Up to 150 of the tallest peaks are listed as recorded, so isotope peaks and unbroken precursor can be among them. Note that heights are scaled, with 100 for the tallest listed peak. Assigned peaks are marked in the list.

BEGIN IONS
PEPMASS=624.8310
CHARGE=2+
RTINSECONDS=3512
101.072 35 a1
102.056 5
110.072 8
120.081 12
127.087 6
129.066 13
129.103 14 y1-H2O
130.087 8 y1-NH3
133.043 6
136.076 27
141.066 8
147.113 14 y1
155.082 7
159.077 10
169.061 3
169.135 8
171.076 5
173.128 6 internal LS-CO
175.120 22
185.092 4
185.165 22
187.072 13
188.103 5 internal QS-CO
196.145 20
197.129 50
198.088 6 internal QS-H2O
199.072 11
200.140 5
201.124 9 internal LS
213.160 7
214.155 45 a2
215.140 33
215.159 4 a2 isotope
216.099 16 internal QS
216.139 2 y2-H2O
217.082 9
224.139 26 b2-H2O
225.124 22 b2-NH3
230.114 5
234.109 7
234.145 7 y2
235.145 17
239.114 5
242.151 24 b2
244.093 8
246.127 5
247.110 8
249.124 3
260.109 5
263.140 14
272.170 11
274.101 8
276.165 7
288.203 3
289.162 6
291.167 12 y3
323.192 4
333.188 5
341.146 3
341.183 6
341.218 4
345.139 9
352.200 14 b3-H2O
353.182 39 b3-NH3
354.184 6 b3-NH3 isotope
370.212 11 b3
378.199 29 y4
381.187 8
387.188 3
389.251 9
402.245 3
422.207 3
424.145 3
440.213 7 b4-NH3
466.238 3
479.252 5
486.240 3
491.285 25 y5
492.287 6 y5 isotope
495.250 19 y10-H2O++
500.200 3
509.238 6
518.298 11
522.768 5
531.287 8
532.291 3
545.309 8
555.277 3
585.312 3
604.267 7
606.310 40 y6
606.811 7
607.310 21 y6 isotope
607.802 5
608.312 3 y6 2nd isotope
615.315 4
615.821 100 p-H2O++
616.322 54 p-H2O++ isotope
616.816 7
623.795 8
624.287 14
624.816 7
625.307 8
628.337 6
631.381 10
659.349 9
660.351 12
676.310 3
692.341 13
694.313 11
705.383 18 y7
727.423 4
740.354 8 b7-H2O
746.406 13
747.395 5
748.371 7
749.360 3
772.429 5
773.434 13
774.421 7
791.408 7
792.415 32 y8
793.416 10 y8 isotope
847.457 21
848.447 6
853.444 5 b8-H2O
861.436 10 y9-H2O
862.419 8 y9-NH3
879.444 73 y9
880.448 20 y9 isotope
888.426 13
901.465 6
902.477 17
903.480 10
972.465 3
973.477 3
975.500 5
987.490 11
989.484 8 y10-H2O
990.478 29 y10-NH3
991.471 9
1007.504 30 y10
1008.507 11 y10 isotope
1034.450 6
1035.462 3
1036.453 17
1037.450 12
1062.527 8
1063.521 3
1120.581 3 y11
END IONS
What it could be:
- QLQSSVDLSGSK, high
Mods: none
Molecular formula: C51H89N15O21
Calculated mass: 1247.6357 Da
Precursor error: +9.4 ppm
Organism: Homo sapiens
Precursor neutral mass: 1247.647 Da
Order taken from the database: none

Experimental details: The sample originates from Homo sapiens. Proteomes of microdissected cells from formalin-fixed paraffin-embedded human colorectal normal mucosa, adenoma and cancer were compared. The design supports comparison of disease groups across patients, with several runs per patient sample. Conditions of this sample: material: colorectal tissue, microdissected cells (FFPE); clinical group: adenoma. Fragmented using HCD.